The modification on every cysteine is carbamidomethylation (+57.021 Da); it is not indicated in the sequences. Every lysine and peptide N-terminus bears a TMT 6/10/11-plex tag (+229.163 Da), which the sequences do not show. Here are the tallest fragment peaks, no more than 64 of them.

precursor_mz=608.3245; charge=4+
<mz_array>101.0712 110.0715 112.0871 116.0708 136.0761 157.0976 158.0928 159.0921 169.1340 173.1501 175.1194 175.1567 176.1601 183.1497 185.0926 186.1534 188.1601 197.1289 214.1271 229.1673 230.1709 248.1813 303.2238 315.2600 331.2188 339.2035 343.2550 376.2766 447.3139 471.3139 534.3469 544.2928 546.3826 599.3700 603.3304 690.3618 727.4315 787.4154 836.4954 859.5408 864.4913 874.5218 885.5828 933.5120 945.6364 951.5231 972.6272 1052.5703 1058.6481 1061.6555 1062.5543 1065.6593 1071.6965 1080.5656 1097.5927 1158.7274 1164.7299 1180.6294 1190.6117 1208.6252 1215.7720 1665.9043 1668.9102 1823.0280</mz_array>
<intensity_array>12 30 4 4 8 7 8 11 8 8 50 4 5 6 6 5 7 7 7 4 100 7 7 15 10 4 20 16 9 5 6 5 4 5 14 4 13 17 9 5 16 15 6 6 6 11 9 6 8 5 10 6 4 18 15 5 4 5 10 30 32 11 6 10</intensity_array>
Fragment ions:
ion	m/z
imm Q	101.0712
imm H	110.0715
imm R-17	112.0871
y1-17	158.0928
y1	175.1194
cleaved tag	230.1709
a1	315.2600
internal PLQ	339.2035
b1	343.2550
b2	471.3139
b3	599.3700
y5	603.3304
y6	690.3618
b4	727.4315
y7	787.4154
a5	836.4954
b5	864.4913
b6-18	933.5120
b6	951.5231
a7	1052.5703
b7-18	1062.5543
b7	1080.5656
a8	1180.6294
b8-18	1190.6117
b8	1208.6252
Ranking: {"LQQQHSEQPPLQPSPVMTR": 0.99}
PTMs: only the fixed ones; Calculated mass: 2429.2688 Da; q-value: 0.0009; From protein: Torsin-1A-interacting protein 1 (TOR1AIP1, Q5JTV8); Position in protein: 130-148; Protein's organism: Homo sapiens; Measured neutral mass: 2429.269 Da

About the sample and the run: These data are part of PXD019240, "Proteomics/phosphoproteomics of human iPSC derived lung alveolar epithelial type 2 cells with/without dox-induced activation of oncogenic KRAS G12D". The sample derives from Homo sapiens. Sample conditions: strain: iPSC line with NKX2-1 GFP and SFTPC tdTomato reporters; material: iPSC-derived alveolar epithelial type 2 cells; genotype: doxycycline-inducible KRAS G12D in AAVS1; extract: whole proteome; tmt mix: doxycycline vs vehicle. The peptides come from proteins digested with trypsin. Data acquired on Q Exactive HF-X. Processing: isotope clusters collapsed and converted to charge 1; other peaks left as measured.